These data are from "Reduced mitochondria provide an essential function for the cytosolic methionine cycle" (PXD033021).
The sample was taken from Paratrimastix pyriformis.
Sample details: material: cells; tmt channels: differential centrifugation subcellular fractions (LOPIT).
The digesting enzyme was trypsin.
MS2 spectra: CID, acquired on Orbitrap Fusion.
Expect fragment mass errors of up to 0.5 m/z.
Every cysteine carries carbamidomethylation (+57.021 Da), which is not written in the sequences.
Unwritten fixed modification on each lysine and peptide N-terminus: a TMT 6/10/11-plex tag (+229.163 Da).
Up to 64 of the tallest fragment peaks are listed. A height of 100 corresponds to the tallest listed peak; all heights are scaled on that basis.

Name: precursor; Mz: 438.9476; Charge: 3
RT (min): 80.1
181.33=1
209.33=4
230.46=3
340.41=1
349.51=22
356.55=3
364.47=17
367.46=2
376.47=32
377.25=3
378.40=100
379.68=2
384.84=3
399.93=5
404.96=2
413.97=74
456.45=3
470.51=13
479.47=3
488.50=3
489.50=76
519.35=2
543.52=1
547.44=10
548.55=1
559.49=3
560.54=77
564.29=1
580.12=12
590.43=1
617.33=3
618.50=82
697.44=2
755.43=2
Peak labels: 349.51 [y4²⁺], 376.47 [y1], 378.40 [b5²⁺], 384.84 [y5²⁺], 404.96 [b6-H2O²⁺], 413.97 [b6²⁺], 470.51 [b7²⁺], 489.50 [y2], 547.44 [b3], 548.55 [b3 iso1], 560.54 [y3], 618.50 [b4]
First choice: FGIAHALK - 99%
Mods: only the fixed ones; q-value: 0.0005; Protein's organism: Paratrimastix pyriformis; Measured neutral mass: 1313.821 Da; Residues the ladder does not order: F1-I3